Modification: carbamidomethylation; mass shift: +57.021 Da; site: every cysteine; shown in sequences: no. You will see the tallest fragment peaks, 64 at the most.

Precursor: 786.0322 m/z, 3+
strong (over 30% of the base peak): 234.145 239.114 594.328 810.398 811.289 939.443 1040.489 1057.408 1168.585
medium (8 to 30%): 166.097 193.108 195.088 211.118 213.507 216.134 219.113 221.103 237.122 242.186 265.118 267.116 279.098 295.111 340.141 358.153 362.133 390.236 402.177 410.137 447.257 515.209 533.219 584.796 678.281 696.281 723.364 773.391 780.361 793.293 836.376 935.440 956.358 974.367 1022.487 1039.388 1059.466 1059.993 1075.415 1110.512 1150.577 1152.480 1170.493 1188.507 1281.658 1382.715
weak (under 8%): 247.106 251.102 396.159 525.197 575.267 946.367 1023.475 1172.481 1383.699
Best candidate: HTYMYDYTIKTESEFGGVSK, 99%
Mods: none | Molecular formula: C106H154N24O35S | Calculated monoisotopic mass: 2355.0729 Da | Error: +0.8 ppm | Matched intensity: 79% | Backbone bonds with an ion: 16 of 19 | Source protein: Vitellogenin domain-containing protein (DPMN_192633, A0A9D4BFA6) | Location: 49-68 | Taxon: Dreissena polymorpha | Measured neutral mass: 2355.075 Da
Assignments: 211.118 -> a2, 216.134 -> y2-H2O, 221.103 -> b2-H2O, 234.145 -> y2, 237.122 -> internal TY-CO, 239.114 -> b2, 242.186 -> internal IK, 247.106 -> internal TY-H2O, 251.102 -> internal YD-CO, 265.118 -> internal TY, 267.116 -> b4²⁺, 279.098 -> internal YD, 295.111 -> internal YM, 390.236 -> y4, 396.159 -> internal TYM, 402.177 -> b3, 410.137 -> internal MYD, 447.257 -> y5, 515.209 -> b4-H2O, 533.219 -> b4, 584.796 -> y11²⁺, 594.328 -> y6, 678.281 -> b5-H2O, 696.281 -> b5, 723.364 -> y7, 773.391 -> y14²⁺, 780.361 -> p-NH3³⁺, 793.293 -> b6-H2O, 810.398 -> y8, 939.443 -> y9, 956.358 -> b7-H2O, 974.367 -> b7, 1022.487 -> y10-H2O, 1023.475 -> y10-NH3, 1040.489 -> y10, 1057.408 -> b8-H2O, 1075.415 -> b8, 1150.577 -> y11-H2O, 1168.585 -> y11, 1170.493 -> b9-H2O, 1188.507 -> b9, 1281.658 -> y12, 1382.715 -> y13

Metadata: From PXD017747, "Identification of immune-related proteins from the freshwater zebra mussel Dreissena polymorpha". Sample source (organism): Dreissena polymorpha. Protease: trypsin. MS instrument: Q Exactive HF.